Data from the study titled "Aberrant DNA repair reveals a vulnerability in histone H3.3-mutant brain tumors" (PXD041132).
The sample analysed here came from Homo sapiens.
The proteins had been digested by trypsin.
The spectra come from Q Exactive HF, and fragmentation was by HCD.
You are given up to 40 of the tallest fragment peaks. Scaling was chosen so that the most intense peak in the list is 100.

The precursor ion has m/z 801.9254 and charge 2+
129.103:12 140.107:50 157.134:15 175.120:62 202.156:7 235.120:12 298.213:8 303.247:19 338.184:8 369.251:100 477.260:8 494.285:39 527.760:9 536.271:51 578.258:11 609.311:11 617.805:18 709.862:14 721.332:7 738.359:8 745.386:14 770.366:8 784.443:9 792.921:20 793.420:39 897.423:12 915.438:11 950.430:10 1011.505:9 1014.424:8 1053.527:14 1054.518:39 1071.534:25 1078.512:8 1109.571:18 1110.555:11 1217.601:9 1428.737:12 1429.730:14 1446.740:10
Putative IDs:
1. IAK[+56.0262]YPHVEDYRR [0.90]
Modified residues: propionylation on K3
Elemental formula: C73H111N21O20
Calculated monoisotopic mass: 1601.8314 Da
Error: +3.0 ppm
Bond coverage: 8 of 11
Residues the ladder does not order: P5-V7, Y10-R11
Fragment ions:
157.134 a2
175.120 y1
235.120 internal-PH
369.251 b3
477.260 y3-NH3
494.285 y3
527.760 y8-NH3 2+
536.271 y8 2+
578.258 internal-PHVED
609.311 y4
617.805 y9 2+
709.862 y10 2+
721.332 y5-NH3
738.359 y5
745.386 y11 2+
792.921 parent-H2O 2+
793.420 parent-NH3 2+
1053.527 y8-H2O
1054.518 y8-NH3
1071.534 y8
1109.571 b9
1428.737 b11
1429.730 b11 iso1